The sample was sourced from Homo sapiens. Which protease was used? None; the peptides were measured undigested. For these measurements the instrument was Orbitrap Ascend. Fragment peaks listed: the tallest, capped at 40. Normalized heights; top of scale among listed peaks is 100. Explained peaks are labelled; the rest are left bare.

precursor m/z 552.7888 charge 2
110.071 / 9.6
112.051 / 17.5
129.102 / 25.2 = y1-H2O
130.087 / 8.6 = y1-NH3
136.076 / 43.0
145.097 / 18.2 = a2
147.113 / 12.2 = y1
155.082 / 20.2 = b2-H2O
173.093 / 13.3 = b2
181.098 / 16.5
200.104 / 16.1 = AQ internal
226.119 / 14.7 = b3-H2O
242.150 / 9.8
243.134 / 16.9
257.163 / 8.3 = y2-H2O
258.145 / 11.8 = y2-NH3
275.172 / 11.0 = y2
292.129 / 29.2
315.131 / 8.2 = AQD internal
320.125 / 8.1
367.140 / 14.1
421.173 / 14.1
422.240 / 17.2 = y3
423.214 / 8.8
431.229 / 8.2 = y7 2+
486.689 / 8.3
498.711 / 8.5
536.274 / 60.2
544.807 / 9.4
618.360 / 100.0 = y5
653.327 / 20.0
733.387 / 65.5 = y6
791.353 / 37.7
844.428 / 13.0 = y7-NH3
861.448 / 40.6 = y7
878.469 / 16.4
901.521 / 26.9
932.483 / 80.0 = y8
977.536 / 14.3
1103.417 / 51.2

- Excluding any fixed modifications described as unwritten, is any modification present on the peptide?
  The answer is no.

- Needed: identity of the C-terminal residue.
  K (lysine).

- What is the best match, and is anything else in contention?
  ATAQDPVFQK
Reliability: 99%